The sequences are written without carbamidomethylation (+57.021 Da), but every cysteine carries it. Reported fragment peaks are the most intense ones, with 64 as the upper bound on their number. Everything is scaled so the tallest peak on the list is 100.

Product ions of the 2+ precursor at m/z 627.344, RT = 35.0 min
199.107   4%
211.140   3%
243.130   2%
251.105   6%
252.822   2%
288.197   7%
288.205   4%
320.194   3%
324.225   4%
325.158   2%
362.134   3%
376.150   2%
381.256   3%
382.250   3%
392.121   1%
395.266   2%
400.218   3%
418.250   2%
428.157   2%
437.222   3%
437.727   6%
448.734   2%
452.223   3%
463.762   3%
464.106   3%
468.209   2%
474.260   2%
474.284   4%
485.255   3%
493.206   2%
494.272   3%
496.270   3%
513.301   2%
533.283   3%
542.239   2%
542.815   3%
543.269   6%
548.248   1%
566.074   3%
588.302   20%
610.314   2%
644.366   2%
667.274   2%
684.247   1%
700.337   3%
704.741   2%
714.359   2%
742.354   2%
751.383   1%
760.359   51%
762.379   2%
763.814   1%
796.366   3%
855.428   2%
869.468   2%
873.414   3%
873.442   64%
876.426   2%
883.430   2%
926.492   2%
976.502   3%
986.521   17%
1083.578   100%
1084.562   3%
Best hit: AVPLIGDNGEIR
How sure: near certain, 99%
Other contenders: none close
Mods: none | Formula: C54H92N16O18 | Theoretical neutral mass: 1252.6776 Da | Cleavages seen: 7 of 11 | Protein: histidine kinase (CCNA_03143, A0A0H3CBI6) | Location: 226-237 | Species: Caulobacter vibrioides | Residues the ladder does not order: A1-V2, G6-D7, G9-E10, I11-R12
Peak assignments: y10 = 1083.58, y8 = 873.44, y7 = 760.36, y5 = 588.30, y9 = 986.52, y2 = 288.21, internal PLI = 324.23, y8++ = 437.22, y9-NH3++ = 485.26, y10-H2O++ = 533.28, b4 = 381.26, y3-NH3 = 400.22, y7-H2O = 742.35, y8-H2O = 855.43, y4 = 474.26

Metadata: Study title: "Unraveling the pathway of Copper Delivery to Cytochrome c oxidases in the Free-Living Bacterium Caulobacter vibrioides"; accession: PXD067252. The biological material was derived from Caulobacter vibrioides NA1000. The digestion used trypsin. Instrument = timsTOF Pro.